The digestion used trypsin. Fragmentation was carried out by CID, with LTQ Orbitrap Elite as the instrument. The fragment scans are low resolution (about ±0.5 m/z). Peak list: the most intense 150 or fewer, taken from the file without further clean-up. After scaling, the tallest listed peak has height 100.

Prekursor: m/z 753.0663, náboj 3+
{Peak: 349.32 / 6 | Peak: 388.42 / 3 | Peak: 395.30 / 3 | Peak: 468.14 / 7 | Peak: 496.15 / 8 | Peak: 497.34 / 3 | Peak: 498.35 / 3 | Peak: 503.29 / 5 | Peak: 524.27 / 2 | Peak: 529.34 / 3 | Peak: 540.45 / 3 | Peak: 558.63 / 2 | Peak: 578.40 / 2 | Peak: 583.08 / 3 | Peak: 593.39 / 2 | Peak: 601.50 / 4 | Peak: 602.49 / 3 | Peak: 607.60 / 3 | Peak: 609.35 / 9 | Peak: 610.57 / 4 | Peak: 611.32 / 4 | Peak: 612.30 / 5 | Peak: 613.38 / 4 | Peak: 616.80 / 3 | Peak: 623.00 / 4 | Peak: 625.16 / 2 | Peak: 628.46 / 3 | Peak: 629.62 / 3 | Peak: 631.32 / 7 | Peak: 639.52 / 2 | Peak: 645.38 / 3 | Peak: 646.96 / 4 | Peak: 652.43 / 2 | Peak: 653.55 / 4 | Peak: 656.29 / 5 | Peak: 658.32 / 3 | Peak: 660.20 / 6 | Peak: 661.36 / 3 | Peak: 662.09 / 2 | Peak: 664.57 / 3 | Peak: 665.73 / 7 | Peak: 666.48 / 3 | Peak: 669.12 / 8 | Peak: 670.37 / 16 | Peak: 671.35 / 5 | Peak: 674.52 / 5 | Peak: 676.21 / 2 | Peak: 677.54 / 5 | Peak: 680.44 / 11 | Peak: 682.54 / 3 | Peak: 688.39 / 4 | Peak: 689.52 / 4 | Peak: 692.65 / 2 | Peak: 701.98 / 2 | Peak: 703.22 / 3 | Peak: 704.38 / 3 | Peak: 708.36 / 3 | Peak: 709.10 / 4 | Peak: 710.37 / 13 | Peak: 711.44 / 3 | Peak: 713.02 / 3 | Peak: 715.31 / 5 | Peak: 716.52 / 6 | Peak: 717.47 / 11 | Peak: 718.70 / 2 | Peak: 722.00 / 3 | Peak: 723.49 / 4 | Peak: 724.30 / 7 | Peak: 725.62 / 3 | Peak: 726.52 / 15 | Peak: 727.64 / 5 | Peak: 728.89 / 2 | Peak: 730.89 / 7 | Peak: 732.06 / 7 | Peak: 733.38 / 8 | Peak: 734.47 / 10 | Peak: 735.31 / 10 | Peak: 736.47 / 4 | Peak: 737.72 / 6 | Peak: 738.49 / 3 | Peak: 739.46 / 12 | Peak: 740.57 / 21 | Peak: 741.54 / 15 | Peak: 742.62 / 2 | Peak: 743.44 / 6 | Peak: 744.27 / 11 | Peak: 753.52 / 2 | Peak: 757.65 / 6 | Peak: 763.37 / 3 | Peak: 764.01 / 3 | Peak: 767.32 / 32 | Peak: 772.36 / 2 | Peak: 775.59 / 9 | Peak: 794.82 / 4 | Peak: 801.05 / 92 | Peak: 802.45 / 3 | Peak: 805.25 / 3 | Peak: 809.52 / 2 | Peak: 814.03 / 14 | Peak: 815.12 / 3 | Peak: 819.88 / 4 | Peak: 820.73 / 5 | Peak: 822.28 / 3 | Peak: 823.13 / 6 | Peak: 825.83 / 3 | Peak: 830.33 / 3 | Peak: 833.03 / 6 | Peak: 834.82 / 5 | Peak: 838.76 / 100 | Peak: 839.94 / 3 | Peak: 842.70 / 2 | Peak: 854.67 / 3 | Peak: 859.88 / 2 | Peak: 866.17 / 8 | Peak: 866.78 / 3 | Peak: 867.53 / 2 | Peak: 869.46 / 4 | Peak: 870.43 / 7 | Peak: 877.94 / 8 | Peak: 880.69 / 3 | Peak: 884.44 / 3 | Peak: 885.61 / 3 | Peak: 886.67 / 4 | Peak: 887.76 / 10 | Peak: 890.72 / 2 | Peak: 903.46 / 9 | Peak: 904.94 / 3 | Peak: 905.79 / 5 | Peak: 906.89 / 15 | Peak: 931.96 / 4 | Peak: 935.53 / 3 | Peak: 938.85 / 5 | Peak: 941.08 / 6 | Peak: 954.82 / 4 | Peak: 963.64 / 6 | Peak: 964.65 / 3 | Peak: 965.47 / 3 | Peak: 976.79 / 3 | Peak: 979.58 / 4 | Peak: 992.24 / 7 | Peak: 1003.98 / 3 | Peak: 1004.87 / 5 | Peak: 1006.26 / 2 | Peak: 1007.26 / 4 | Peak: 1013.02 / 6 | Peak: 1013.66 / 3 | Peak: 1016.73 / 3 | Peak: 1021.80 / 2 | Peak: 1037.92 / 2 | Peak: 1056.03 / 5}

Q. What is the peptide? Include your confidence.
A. TMVDALLPAIDTLQSNADLQK
Confidence: 99%
Not ruled out: none close

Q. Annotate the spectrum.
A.
* 503.29 = y_4
* 688.39 = y_6 +NA
* 775.59 = y_7 +S
* 903.46 = y_8 +Q
* 814.03 = y_15^2
* 631.32 = b_6
* 744.27 = b_7 +L
* 670.37 = y_6-H2O
* 726.52 = b_7-H2O
* 727.64 = b_7-H2O+i

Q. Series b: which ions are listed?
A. b6 and b7.

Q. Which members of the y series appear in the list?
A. y4, y6, y7, y8 and y15.

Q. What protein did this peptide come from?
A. Dihydroxyacetone kinase subunit L (BAE30_00360, A0A1E7Z4L6), residues 129 to 149.